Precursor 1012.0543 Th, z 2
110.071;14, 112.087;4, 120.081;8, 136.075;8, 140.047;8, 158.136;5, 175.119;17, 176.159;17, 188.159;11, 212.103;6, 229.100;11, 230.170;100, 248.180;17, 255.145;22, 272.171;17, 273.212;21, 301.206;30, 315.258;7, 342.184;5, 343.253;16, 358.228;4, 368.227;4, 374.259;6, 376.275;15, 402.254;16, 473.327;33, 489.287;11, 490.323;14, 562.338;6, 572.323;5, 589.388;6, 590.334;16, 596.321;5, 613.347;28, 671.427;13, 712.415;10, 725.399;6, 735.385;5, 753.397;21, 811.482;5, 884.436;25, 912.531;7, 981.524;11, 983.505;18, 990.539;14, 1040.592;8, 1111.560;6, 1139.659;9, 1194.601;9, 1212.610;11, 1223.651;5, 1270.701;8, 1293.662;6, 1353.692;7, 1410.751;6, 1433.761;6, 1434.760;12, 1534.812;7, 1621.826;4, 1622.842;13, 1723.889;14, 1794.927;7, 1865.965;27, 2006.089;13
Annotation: 230.170: intact tag, 301.206: b1+, 613.347: y5+, 884.436: b6+, 255.145: y2-NH3+, 273.212: a1+, 753.397: b5+, 983.505: b7+, 175.119: y1+, 272.171: y2+, 402.254: b2+, 590.334: b4+, 489.287: b3+, 1212.610: b9+, 229.100: int. PM, 712.415: y6+, 1139.659: y10+, 1194.601: b9-H2O+, 1270.701: y11+, 1040.592: y9+, 136.075: Imm-Y, 912.531: y8+, 1534.812: y13+, 725.399: a5+, 1293.662: b10-H2O+, 1410.751: b11+, 1111.560: b8+, 1433.761: y12+, 562.338: a4+, 374.259: a2+, 596.321: y5-NH3+, 735.385: b5-H2O+, 572.323: b4-H2O+, 811.482: y7+, 342.184: int. PML, 112.087: Imm-R-NH3, 368.227: y3-NH3+
Peptide matches:
#1 (tmt)-ATSTYMVQTVVPMLPR 99%
Calculated monoisotopic mass: 2022.0845 Da
Explained intensity: 61%
Bond coverage: 13 of 15
Protein's organism: Nematostella vectensis

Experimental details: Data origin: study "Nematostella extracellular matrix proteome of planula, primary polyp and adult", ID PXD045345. The sample material stems from Nematostella vectensis. Conditions of this sample: material: decellularized mesoglea (extracellular matrix). Peptides were generated by digestion with trypsin. The peptides were measured on Q Exactive.